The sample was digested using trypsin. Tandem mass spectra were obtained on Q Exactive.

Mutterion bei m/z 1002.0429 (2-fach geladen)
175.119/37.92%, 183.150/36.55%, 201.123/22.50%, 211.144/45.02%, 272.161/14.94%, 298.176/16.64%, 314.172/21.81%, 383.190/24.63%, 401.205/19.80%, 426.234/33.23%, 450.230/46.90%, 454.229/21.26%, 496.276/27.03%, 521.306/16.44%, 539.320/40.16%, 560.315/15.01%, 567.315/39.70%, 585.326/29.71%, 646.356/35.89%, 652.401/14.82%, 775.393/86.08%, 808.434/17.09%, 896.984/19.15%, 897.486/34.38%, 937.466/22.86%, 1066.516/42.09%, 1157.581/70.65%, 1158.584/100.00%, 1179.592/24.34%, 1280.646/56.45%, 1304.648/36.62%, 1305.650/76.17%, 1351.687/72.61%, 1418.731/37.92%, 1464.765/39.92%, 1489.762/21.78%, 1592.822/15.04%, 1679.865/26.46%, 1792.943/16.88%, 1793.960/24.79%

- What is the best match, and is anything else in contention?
  IPLSQLATIEETFGAGSIR
Estimated probability: 99%

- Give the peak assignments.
  175.119 y1 | 560.315 y6 | 808.434 y8 | 937.466 y9 | 1066.516 y10 | 1179.592 y11 | 1280.646 y12 | 1351.687 y13 | 1464.765 y14 | 1592.822 y15 | 1679.865 y16 | 1792.943 y17 | 896.984 y17++ | 211.144 b2 | 539.320 b5 | 652.401 b6 | 521.306 b5-H2O | 183.150 a2 | 298.176 int(PLS) | 426.234 int(PLSQ) | 897.486 y17++ M+1 | 1793.960 y17 M+1
Probable co-eluting peptide: SIAELAIFPAVDPLDSTSR/2 at m/z 1001.53, with 201.123 b2 | 272.161 b3 | 401.205 b4 | 450.230 y4 | 585.326 b6 | 775.393 y7 | 1157.581 y11 | 1304.648 y12